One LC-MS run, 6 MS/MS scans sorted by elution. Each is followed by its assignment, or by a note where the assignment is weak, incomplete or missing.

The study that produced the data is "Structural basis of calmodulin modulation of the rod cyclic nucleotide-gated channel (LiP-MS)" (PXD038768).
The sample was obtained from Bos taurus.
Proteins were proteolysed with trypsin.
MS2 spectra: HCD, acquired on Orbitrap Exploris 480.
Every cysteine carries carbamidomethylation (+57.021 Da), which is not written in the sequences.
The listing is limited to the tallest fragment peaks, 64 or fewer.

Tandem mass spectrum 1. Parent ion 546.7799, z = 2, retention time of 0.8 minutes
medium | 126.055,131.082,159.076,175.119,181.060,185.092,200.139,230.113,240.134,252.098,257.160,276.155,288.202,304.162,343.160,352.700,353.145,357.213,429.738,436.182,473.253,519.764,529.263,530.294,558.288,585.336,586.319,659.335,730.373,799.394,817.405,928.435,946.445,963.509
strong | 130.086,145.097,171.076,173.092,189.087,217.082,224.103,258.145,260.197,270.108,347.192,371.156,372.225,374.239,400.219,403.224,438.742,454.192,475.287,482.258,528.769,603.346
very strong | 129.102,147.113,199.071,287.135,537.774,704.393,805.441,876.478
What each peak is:
* 129.10 = y1-H2O
* 130.09 = y1-NH3
* 131.08 = internal SA-CO
* 145.10 = internal AT-CO
* 147.11 = y1
* 159.08 = internal SA
* 173.09 = internal AT
* 189.09 = a2
* 199.07 = b2-H2O
* 200.14 = internal KA
* 217.08 = b2
* 230.11 = internal TQ
* 257.16 = internal QK
* 258.15 = y2-H2O
* 270.11 = b3-H2O
* 276.16 = y2
* 347.19 = y3
* 352.70 = y6^2
* 371.16 = b4-H2O
* 403.22 = y7^2
* 429.74 = y8-H2O^2
* 438.74 = y8^2
* 473.25 = y9-H2O^2
* 475.29 = y4
* 482.26 = y9^2
* 537.77 = precursor-H2O^2
* 585.34 = y5-H2O
* 586.32 = y5-NH3
* 603.35 = y5
* 704.39 = y6
* 799.39 = b8-H2O
* 805.44 = y7
* 817.41 = b8
* 876.48 = y8
* 928.44 = b9-H2O
* 946.45 = b9
* 963.51 = y9
Best hit: ESATTQKAEK
Probability correct: 99%
Alternatives: none close
Modified residues: none
Mass error: -0.6 ppm
Share of listed intensity explained: 69%
From protein: Rhodopsin (RHO, P02699)

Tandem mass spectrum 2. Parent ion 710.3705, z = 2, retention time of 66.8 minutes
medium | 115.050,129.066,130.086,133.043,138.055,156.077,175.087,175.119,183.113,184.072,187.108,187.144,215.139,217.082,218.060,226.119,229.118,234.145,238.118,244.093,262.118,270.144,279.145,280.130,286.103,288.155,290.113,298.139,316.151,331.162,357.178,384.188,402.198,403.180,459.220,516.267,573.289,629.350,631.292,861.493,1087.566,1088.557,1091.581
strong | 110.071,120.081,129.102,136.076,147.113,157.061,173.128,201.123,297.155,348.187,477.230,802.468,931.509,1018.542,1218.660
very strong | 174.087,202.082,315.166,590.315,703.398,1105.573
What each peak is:
* 129.10 = y1-H2O
* 130.09 = y1-NH3
* 147.11 = y1
* 173.13 = internal SL-CO
* 174.09 = a2
* 183.11 = internal SL-H2O
* 184.07 = b2-H2O
* 201.12 = internal SL
* 202.08 = b2
* 217.08 = internal SE
* 229.12 = internal EV
* 234.15 = y2
* 244.09 = internal EN
* 270.14 = internal SLS-H2O
* 288.16 = internal SLS
* 297.16 = b3-H2O
* 298.14 = b3-NH3
* 315.17 = b3
* 316.15 = internal SEV
* 331.16 = y3-NH3
* 348.19 = y3
* 357.18 = internal LEN
* 384.19 = b4-H2O
* 402.20 = b4
* 403.18 = internal SSEV
* 459.22 = y4-H2O
* 477.23 = y4
* 573.29 = y5-NH3
* 590.32 = y5
* 703.40 = y6
* 802.47 = y7
* 931.51 = y8
* 1018.54 = y9
* 1087.57 = y10-H2O
* 1088.56 = y10-NH3
* 1105.57 = y10
* 1218.66 = y11
Best hit: NSLSSEVILENSK
Probability correct: 99%
Alternatives: none close
Modified residues: none
Mass error: +0.8 ppm
Share of listed intensity explained: 74%
From protein: Integrin beta-1 (ITGB1, P53712)

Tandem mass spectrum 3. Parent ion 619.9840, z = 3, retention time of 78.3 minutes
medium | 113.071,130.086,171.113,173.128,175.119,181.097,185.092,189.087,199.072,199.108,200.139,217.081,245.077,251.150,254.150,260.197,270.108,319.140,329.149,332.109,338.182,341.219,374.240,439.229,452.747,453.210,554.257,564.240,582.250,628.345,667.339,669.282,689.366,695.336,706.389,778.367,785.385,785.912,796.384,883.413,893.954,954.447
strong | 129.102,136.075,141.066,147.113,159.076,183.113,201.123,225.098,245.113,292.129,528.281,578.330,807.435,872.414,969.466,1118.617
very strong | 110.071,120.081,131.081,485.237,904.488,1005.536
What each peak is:
* 110.07 = imm(H)
* 120.08 = imm(F)
* 129.10 = y1-H2O
* 130.09 = y1-NH3
* 131.08 = a2
* 141.07 = b2-H2O
* 147.11 = y1
* 159.08 = b2
* 171.11 = internal TP-CO
* 173.13 = internal IS-CO
* 181.10 = internal TP-H2O
* 183.11 = internal IS-H2O
* 189.09 = internal SE-CO
* 199.07 = internal SE-H2O
* 199.11 = internal TP
* 201.12 = internal IS
* 217.08 = internal SE
* 225.10 = internal SH
* 245.08 = internal ED
* 251.15 = internal HI
* 260.20 = y2
* 270.11 = b3-H2O
* 319.14 = internal GFN
* 332.11 = internal SED
* 338.18 = internal ISH
* 374.24 = y3
* 439.23 = internal SHIT
* 452.75 = y8^2
* 453.21 = internal DISH
* 578.33 = y5
* 628.35 = y11^2
* 689.37 = y6-NH3
* 706.39 = y6
* 785.91 = y14^2
* 807.44 = y7
* 893.95 = y16^2
* 904.49 = y8
* 954.45 = b9
* 1005.54 = y9
* 1118.62 = y10
Best hit: ASEDISHITPTQGFNIK
Probability correct: 99%
Alternatives: none close
Modified residues: none
Mass error: +1.8 ppm
Share of listed intensity explained: 69%
From protein: ADP-ribosylation factor-like protein 3 (ARL3, Q2TBW6)

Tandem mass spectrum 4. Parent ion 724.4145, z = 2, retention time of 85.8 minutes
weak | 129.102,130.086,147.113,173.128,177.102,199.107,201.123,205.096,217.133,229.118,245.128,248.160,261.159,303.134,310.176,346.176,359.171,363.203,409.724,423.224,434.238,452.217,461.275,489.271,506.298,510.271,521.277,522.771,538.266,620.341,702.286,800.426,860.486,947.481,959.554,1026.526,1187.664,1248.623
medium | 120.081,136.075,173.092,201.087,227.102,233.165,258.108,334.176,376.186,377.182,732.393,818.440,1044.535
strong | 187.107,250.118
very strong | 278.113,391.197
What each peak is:
* 120.08 = imm(F)
* 129.10 = y1-H2O
* 130.09 = y1-NH3
* 136.08 = imm(Y)
* 147.11 = y1
* 233.17 = a2
* 261.16 = b2
* 310.18 = y2
* 376.19 = b3
* 461.28 = a4
* 489.27 = b4
* 506.30 = y4
* 732.39 = y6
* 860.49 = y7
* 959.55 = y8
* 1187.66 = y10
Best hit: FLDLVKPEPVYK
Probability correct: 90%
Alternatives: none close
Modified residues: none
Mass error: +1.5 ppm
Share of listed intensity explained: 15%
From protein: Very-long-chain (3R)-3-hydroxyacyl-CoA dehydratase 3 (HACD3, A7YY55)

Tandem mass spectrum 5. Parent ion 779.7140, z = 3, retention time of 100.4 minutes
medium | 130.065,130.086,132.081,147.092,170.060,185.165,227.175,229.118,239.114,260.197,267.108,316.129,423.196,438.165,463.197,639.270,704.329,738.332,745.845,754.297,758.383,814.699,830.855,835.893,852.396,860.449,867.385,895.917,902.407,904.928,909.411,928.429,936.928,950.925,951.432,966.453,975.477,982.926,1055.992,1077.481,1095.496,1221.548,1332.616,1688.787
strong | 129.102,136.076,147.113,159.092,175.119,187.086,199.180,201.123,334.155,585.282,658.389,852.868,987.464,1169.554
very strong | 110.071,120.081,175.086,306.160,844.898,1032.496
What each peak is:
* 110.07 = imm(H)
* 120.08 = imm(F)
* 129.10 = y1-H2O
* 130.09 = y1-NH3
* 147.11 = y1
* 199.18 = a2
* 227.18 = b2
* 260.20 = y2
* 738.33 = b13^2
* 758.38 = precursor-CH4SO^3
* 852.87 = b15^2
* 904.93 = y16-CH4SO^2
* 909.41 = b16^2
* 928.43 = y16-NH3^2
* 936.93 = y16^2
* 982.93 = b17^2
* 1055.99 = y18^2
Best hit: IITHPNFNGNTLDNDIM[Oxidation]LIK plus a potassium ion in place of a proton (+37.956 Da), site not determined
Probability correct: 40%
Alternatives: none close

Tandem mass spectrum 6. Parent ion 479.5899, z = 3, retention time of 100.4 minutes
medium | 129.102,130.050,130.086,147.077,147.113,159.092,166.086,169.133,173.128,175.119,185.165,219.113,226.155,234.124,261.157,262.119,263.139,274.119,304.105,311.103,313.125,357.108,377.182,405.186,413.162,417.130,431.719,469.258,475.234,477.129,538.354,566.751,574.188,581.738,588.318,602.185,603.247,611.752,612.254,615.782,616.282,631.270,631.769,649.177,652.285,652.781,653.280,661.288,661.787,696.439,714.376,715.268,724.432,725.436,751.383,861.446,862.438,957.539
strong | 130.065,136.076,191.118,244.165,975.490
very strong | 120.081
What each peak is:
* 120.08 = imm(F)
* 129.10 = y1-H2O
* 130.09 = y1-NH3
* 147.11 = y1
* 191.12 = a2
* 219.11 = b2
* 226.16 = y2-H2O
* 244.17 = y2
* 724.43 = y6-NH3
* 957.54 = y8
Best hit: AFNFSELIRDPK
Probability correct: 70%
Alternatives: none close